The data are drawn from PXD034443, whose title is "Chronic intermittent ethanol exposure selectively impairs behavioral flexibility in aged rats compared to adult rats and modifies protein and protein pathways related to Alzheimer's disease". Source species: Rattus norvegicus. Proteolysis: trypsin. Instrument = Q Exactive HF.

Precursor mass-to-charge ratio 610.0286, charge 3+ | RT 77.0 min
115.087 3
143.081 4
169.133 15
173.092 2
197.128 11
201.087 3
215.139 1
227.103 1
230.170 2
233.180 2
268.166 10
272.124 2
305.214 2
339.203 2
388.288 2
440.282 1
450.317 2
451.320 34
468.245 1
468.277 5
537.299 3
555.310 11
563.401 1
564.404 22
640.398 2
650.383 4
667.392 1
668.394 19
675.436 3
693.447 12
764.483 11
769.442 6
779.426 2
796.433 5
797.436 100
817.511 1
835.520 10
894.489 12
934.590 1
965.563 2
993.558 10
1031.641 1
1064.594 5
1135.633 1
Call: [TMTpro]-YSLEPVAAELK[TMTpro], firm
Formula: C72[13C]14H140N14[15N]4O24
Calculated mass: 1827.0639 Da
Matched intensity: 96%
Cleavages seen: 10 of 10
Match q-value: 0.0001
Protein match: Phosphoglycerate kinase 1 (Pgk1, P16617)
Location: 76-86
Fragment assignments: 797.436 b4 | 451.320 y1 | 564.404 y2 | 668.394 b3 | 169.133 internal PV-CO | 693.447 y3 | 894.489 b5 | 764.483 y4 | 555.310 b2 | 197.128 internal PV | 268.166 internal PVA | 835.520 y5 | 993.558 b6 | 769.442 a4 | 1064.594 b7 | 468.277 b1 | 143.081 internal AA | 650.383 b3-H2O | 537.299 b2-H2O | 201.087 internal AE | 675.436 y3-H2O | 115.087 internal AA-CO | 305.214 cleaved tag | 640.398 a3 | 272.124 internal AAE | 173.092 internal AE-CO | 779.426 b4-H2O | 339.203 internal PVAA | 965.563 a6 | 1135.633 b8 | 468.245 internal PVAAE | 227.103 internal EP | 934.590 y6 | 440.282 a1 | 817.511 y5-H2O | 1031.641 y7